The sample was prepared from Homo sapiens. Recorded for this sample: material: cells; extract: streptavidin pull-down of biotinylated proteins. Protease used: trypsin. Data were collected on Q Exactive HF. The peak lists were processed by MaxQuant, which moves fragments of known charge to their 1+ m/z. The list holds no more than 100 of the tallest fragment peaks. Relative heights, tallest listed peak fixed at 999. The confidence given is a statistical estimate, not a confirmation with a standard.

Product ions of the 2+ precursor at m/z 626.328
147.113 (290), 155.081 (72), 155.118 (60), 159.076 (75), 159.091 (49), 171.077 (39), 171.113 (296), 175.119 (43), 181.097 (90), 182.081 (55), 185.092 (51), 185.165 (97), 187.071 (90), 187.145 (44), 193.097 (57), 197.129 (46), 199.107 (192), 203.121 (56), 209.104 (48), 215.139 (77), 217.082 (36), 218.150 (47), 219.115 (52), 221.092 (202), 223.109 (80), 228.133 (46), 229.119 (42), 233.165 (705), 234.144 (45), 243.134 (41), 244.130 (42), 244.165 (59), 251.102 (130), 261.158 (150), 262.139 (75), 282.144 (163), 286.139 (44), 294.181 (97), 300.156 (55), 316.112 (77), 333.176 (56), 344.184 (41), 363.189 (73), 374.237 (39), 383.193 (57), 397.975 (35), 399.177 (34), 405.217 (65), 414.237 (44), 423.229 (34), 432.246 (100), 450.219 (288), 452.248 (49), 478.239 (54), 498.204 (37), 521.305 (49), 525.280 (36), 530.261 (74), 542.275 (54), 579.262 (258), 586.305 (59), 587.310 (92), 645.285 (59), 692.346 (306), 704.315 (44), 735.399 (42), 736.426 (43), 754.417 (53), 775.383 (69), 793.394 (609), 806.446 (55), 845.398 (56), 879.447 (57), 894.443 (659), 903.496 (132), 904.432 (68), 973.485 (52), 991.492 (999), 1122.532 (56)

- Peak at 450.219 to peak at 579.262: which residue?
  Spacing 129.043 -> glutamate (E), residue mass 129.043.

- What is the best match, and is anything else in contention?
  FLPTTLESTDK (0.99)

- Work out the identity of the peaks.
  147.113 y1+ +K | 262.139 y2+ +D | 363.189 y3+ +T | 450.219 y4+ +S | 579.262 y5+ +E | 692.346 y6+ +L | 793.394 y7+ +T | 894.443 y8+ +T | 991.492 y9+ +P | 261.158 b2+ +FL | 244.130 y2-H2O+ | 775.383 y7-H2O+ | 973.485 y9-H2O+ | 233.165 a2+ | 171.113 internal PT-CO | 181.097 internal PT-H2O | 187.145 internal TL-CO | 197.129 internal TL-H2O | 199.107 internal PT | 215.139 internal TL | 217.082 internal ES | 243.134 internal LE | 282.144 internal PTT-H2O | 300.156 internal PTT | 344.184 internal TLE

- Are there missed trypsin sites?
  No missed sites.

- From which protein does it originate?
  Zinc finger MYM-type protein 3 (ZMYM3, Q14202), residues 901 to 911.